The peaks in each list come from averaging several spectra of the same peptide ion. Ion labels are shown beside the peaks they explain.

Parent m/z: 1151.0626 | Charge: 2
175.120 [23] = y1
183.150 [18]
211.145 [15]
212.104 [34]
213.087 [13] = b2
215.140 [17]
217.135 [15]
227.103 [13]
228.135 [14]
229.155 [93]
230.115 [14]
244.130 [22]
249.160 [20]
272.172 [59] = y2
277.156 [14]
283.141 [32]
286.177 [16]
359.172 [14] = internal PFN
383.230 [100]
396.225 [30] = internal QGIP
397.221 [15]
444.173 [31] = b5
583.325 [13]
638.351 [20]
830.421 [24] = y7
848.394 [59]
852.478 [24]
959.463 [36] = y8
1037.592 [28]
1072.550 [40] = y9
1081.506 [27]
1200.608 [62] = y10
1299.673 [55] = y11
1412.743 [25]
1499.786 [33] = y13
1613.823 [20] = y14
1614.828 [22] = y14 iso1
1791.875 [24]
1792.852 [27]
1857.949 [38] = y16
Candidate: DPSGSPFNSLVQLEMEQGIPR
Confidence: 99%
Modifications: none | Chemical formula: C99H157N27O34S | Intensity explained: 42% | Cleavages seen: 11 of 20 | Source protein: Glutaminase 2 (glsA2, P0A6W0) | Protein's organism: Escherichia coli

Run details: The material is from Escherichia coli. The experiment used HCD for fragmentation.